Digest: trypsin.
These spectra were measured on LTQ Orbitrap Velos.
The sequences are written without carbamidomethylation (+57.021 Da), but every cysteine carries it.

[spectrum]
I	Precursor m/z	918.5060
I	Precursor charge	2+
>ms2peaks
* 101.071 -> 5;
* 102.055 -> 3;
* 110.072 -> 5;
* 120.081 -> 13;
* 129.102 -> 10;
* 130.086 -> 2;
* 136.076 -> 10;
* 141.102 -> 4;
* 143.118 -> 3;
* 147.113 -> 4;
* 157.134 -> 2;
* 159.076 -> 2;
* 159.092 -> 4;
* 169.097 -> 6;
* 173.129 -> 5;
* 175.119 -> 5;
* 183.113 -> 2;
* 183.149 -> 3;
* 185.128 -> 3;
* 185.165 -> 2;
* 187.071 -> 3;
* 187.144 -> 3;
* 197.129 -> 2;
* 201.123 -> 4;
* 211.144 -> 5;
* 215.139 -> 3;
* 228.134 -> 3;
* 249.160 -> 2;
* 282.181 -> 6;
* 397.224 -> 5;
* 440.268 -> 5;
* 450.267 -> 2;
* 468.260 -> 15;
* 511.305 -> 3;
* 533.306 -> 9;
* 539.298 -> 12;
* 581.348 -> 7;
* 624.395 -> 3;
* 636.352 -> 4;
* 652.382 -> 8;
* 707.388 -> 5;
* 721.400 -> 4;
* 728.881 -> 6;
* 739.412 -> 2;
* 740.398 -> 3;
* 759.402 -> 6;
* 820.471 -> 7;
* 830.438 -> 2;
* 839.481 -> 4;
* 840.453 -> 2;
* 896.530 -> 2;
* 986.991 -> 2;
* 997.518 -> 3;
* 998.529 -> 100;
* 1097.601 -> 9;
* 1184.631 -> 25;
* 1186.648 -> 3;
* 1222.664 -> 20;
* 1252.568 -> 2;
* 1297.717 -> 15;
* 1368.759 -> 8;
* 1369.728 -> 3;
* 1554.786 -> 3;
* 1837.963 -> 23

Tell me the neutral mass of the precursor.
By the relation M = (m/z − 1.00728) × 2, M is 1834.997 Da.

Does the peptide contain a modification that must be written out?
Yes, the peptide has a heavy SILAC label on R18.

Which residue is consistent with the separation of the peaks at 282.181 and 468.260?
It works out to 186.079, which fits tryptophan (W) (residue mass 186.079).

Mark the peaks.
immonium E = 102.055, a2 = 141.102, immonium W = 159.092, b2 = 169.097, int(LS-CO) = 173.129, int(LS-H2O) = 183.113, int(PL-CO) = 183.149, y1 = 185.128, int(VP) = 197.129, int(LS) = 201.123, int(PL) = 211.144, b3 = 282.181, int(PLW) = 397.224, a4 = 440.268, b4 = 468.260, a5 = 511.305, y5 = 533.306, b5 = 539.298, int(PLWAL) = 581.348, b6 = 652.382, b7-H2O = 721.400, b7 = 739.412, y7 = 759.402, b8-H2O = 820.471, y8 = 830.438, y10 = 998.529, y11 = 1097.601, y12 = 1184.631, y13 = 1297.717, y14 = 1368.759

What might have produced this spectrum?
APLWALSVPAAPEPGPPR[Label:13C(6)15N(4)], 99%

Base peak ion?
m/z: 998.529 | Ion: y10 | Description: the last 10 residues (PAAPEPGPPR), charge 1+

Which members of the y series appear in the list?
y1, y5, y7, y8, y10, y11, y12, y13 and y14.